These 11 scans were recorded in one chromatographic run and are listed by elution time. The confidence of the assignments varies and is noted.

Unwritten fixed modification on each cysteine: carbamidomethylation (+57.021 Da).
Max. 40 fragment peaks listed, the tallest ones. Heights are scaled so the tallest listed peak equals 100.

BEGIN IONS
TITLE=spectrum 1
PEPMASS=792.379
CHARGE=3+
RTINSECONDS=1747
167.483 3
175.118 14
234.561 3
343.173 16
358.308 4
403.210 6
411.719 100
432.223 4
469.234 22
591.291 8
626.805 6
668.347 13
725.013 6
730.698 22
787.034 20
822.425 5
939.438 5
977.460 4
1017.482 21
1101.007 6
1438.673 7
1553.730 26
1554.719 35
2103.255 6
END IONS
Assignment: ADRPGFASHLEAADDHPRQER - 0.90
Modifications: none
Bonds covered: 8 of 20
Measured neutral mass: 2374.115 Da
Labelled peaks: y(1) 175.118, y(3) 432.223, y(6) 822.425, y(6)++ 411.719, y(7)++ 469.234, b(3) 343.173, b(9) 939.438, b(11)++ 591.291, b(12)++ 626.805, b(14) 1438.673, b(20)++ 1101.007, y(5)-NH3 668.347, y(6)-NH3++ 403.210

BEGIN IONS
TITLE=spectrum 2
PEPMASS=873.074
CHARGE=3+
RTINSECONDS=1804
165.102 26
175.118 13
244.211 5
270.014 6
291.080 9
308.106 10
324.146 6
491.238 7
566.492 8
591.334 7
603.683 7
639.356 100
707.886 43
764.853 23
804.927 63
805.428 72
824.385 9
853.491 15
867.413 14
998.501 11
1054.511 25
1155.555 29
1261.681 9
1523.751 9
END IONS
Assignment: FCGQENSADGHHPGNRPLLSPGNR - 0.90
Modifications: only the fixed ones
Bonds covered: 7 of 23
Measured neutral mass: 2616.200 Da
Labelled peaks: y(1) 175.118, y(8) 853.491, y(12)++ 639.356, y(13)++ 707.886, y(15)++ 804.927, y(19)++ 998.501, y(22)++ 1155.555, b(2) 308.106, y(20)-NH3++ 1054.511, y(15)++ iso1 805.428

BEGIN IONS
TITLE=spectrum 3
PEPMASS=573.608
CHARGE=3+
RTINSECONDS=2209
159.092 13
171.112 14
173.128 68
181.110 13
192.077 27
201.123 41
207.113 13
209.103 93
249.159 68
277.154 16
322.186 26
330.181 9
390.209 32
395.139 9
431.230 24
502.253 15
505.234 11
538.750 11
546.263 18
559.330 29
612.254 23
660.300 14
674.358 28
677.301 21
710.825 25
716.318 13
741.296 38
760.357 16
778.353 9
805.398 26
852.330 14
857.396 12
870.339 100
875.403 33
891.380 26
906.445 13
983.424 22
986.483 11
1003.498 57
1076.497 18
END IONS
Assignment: AHISFCPTMDQQRK - 0.99
Modifications: only the fixed ones
Bonds covered: 7 of 13
Measured neutral mass: 1717.802 Da
Labelled peaks: y(4) 559.330, y(5) 674.358, y(6) 805.398, y(7) 906.445, y(8) 1003.498, y(8)++ 502.253, b(2) 209.103, b(3) 322.186, b(6) 716.318, a(2) 181.110, int SFC 395.139
Another precursor seems to contribute: YLEENYCR, 2+, precursor 573.75. Ions: b(2) 277.154, y(4) 612.254, y(5) 741.296, y(6) 870.339, y(7) 983.424

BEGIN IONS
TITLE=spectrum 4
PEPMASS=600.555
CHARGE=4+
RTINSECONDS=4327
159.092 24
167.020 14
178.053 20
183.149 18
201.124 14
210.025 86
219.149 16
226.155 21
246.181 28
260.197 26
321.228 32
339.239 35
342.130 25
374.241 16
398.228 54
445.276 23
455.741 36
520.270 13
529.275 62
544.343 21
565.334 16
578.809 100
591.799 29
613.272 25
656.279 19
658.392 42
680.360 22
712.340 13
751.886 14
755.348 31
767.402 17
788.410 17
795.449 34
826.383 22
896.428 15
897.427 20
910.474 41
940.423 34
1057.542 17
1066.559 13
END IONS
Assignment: no peptide assigned
Measured neutral mass: 2398.191 Da

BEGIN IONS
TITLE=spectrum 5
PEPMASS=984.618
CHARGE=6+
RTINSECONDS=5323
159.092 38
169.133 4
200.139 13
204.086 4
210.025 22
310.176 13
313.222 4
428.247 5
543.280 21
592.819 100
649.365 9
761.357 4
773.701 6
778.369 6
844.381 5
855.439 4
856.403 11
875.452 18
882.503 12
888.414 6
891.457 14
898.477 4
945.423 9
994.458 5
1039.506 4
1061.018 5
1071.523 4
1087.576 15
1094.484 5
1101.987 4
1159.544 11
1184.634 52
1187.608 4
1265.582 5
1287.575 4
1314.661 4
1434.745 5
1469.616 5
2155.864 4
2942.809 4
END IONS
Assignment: unidentified
Measured neutral mass: 5901.664 Da

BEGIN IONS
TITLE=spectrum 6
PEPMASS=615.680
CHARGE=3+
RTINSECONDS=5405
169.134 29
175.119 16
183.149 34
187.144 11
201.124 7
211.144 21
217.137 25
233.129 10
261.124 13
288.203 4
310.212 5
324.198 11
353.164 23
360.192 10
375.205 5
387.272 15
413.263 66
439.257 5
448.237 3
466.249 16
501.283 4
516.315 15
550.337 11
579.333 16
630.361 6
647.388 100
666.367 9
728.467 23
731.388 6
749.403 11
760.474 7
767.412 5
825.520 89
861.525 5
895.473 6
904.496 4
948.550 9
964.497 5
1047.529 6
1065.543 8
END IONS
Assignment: unidentified
Measured neutral mass: 1844.018 Da

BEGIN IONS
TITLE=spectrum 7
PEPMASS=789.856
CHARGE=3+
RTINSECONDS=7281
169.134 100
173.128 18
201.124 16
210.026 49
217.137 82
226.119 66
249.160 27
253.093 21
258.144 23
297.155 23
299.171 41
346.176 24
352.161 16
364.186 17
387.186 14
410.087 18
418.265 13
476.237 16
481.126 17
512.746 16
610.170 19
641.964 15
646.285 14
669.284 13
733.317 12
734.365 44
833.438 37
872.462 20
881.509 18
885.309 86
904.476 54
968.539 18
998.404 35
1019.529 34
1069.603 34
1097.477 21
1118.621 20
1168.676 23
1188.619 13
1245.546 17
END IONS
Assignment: unassigned
Measured neutral mass: 2366.546 Da
Part of the spectrum fits: IYSLLTASLDVNGLAVNSDATVK, 3+, precursor 788.76. Ions: b(3) 364.186, y(4) 418.265, y(7) 734.365, y(8) 833.438, y(9) 904.476, y(12) 1188.619

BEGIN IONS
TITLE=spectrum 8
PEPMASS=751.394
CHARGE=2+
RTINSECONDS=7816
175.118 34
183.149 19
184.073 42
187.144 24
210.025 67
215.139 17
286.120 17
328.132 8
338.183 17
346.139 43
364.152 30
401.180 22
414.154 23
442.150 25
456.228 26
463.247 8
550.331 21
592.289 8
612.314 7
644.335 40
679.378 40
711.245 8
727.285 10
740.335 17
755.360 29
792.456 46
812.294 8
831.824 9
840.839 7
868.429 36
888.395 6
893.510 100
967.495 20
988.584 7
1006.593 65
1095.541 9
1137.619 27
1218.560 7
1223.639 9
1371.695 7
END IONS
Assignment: unidentified
Measured neutral mass: 1500.773 Da

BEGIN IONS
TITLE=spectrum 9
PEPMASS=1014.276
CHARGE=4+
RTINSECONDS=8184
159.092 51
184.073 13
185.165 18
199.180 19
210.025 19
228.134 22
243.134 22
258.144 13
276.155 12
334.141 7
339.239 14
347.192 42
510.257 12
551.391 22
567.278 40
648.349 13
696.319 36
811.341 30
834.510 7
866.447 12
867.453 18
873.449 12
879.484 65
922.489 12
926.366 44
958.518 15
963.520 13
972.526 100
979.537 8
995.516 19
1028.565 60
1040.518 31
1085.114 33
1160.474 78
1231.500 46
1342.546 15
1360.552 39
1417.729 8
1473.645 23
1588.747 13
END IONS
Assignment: no reliable match
Measured neutral mass: 4053.075 Da

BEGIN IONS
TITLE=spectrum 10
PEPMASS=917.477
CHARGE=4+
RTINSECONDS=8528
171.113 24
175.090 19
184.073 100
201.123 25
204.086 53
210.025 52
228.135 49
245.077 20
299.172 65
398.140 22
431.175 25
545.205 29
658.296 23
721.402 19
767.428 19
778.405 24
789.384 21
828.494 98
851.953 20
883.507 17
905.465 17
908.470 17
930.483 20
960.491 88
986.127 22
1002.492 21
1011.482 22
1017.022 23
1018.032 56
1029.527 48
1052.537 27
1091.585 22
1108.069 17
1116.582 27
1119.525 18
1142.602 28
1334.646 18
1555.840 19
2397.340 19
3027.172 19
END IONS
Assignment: none found
Measured neutral mass: 3665.879 Da

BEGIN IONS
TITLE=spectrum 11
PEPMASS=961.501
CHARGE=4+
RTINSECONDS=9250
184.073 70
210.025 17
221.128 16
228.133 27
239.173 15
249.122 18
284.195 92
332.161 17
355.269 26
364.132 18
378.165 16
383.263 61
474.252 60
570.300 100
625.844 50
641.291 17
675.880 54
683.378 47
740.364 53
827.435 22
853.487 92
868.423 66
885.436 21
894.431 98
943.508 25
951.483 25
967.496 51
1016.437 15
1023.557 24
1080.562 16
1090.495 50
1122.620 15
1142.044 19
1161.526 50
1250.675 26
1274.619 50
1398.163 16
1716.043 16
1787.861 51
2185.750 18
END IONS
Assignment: LAVVPEM(+15.99)APVVQVLVYSMLPSETVIAHSMNFPTEK - 0.90
Modifications: oxidation on M7
Bonds covered: 11 of 34
Measured neutral mass: 3841.975 Da
Labelled peaks: y(4) 474.252, y(9) 1090.495, y(10) 1161.526, y(11) 1274.619, y(16) 1787.861, y(16)++ 894.431, b(3) 284.195, b(4) 383.263, b(8) 827.435, b(10) 1023.557, b(11) 1122.620, b(12) 1250.675, y(16)-H2O++ 885.436, a(4) 355.269, int VQ 228.133, int SML 332.161, int PEM(+15.99)APV 641.291

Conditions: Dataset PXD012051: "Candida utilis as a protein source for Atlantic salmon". The sample is from Salmo salar. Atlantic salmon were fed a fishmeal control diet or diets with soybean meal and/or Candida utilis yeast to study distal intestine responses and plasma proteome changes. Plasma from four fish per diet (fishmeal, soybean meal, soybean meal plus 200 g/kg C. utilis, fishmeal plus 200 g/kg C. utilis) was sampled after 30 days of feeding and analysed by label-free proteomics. Protein cleavage by trypsin. The peptides were measured on Q Exactive.